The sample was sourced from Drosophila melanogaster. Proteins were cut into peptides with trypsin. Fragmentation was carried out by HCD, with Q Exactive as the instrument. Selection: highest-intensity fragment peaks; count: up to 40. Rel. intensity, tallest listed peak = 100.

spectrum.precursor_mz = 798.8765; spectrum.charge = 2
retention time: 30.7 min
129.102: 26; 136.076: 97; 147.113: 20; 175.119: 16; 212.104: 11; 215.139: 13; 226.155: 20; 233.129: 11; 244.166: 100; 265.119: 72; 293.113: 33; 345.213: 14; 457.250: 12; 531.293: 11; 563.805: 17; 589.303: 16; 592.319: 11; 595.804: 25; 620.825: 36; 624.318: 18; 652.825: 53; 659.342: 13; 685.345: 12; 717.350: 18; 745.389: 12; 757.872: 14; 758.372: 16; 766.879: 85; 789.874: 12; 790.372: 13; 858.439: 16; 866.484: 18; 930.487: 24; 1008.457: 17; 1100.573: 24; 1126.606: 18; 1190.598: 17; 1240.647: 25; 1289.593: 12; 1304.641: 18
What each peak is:
129.102 → y1-H2O
136.076 → Imm-Y
147.113 → y1
212.104 → int(GGP)
226.155 → y2-H2O
244.166 → y2
265.119 → a2
293.113 → b2
345.213 → y3
563.805 → y10-CH4SO^2
589.303 → y5
592.319 → y11-CH4SO^2
595.804 → y10^2
620.825 → y12-CH4SO^2
624.318 → y11^2
652.825 → y12^2
685.345 → y13-CH4SO^2
717.350 → y13^2
766.879 → p-CH4SO^2
789.874 → p-H2O^2
790.372 → p-NH3^2
866.484 → y8-CH4SO
930.487 → y8
1008.457 → b9
1126.606 → y10-CH4SO
1190.598 → y10
1240.647 → y12-CH4SO
1289.593 → b12-CH4SO
1304.641 → y12
Call: YEGGPYGQRPM[+15.9949]TPK
Estimated probability: 99%
Modified residues: oxidation on M11; Chemical formula: C70H105N19O22S; Calculated monoisotopic mass: 1595.7402 Da; Error: -1.1 ppm; Explained intensity: 84%; Backbone bonds with an ion: 9 of 13; Observed mass: 1595.738 Da; Residues whose order the peaks leave open: P5-Y6, G7-R9, P10-M11